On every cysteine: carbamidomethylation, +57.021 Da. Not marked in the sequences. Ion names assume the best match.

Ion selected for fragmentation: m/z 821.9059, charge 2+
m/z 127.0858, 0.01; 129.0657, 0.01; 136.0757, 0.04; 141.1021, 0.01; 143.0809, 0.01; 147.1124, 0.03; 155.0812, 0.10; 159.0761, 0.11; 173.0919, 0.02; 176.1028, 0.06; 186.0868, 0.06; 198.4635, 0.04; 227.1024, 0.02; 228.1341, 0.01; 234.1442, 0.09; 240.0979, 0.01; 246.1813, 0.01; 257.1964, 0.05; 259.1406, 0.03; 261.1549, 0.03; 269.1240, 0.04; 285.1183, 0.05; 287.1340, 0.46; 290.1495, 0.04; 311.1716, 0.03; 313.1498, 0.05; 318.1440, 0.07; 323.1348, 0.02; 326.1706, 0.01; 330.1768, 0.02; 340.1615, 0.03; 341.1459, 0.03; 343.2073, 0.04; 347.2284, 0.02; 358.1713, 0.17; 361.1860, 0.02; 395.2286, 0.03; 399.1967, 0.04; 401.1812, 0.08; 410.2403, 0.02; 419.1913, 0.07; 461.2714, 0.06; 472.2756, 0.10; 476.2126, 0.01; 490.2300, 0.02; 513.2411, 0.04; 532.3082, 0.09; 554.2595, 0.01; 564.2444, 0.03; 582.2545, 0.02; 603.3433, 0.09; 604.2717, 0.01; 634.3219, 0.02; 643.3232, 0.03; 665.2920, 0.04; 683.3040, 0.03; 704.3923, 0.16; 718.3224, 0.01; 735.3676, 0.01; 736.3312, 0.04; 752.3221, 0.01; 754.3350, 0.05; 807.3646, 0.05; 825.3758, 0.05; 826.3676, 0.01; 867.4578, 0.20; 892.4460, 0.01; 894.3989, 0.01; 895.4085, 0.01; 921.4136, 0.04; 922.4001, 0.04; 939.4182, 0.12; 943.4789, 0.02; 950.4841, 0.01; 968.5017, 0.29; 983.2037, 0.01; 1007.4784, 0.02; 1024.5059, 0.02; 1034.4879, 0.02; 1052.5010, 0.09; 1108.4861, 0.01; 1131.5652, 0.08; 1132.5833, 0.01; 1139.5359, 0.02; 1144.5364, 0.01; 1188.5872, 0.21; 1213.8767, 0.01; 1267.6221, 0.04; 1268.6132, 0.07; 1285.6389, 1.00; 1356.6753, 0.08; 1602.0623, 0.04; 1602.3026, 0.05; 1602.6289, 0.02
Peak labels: 127.0858 [internal-PG-CO], 136.0757 [immonium Y], 143.0809 [internal-AA], 147.1124 [y(1)], 155.0812 [internal-PG], 159.0761 [b(2)], 173.0919 [internal-TA], 186.0868 [internal-GQ], 228.1341 [internal-NI], 234.1442 [y(2)], 259.1406 [a(3)], 269.1240 [b(3)-H2O], 287.1340 [b(3)], 318.1440 [internal-PGY], 330.1768 [a(4)], 340.1615 [b(4)-H2O], 341.1459 [b(4)-NH3], 347.2284 [y(3)], 358.1713 [b(4)], 419.1913 [internal-PGYT], 461.2714 [y(4)], 532.3082 [y(5)], 582.2545 [internal-PGYTY], 603.3433 [y(6)], 634.3219 [y(12)-H2O(2+)], 643.3232 [y(12)(2+)], 683.3040 [internal-PGYTYT], 704.3923 [y(7)], 867.4578 [y(8)], 921.4136 [b(9)-H2O], 922.4001 [b(9)-NH3], 939.4182 [b(9)], 950.4841 [y(9)-H2O], 968.5017 [y(9)], 1131.5652 [y(10)], 1188.5872 [y(11)], 1267.6221 [y(12)-H2O], 1268.6132 [y(12)-NH3], 1285.6389 [y(12)], 1356.6753 [y(13)]
Potential peptides: {"TGQAPGYTYTAANISK": "99%"}
PTMs: none
Formula: C72H111N19O25
Calculated monoisotopic mass: 1641.7999 Da
Explained intensity: 72%
Cleavages seen: 14 of 15
Order not shown by the fragments: T1-G2

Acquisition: Sample organism: Schistosoma mansoni. Experimental condition: material: esophageal fragment of adult worm; time: adult, 45 days after mouse infection. Digestion was done with trypsin. Source instrument: Q Exactive HF.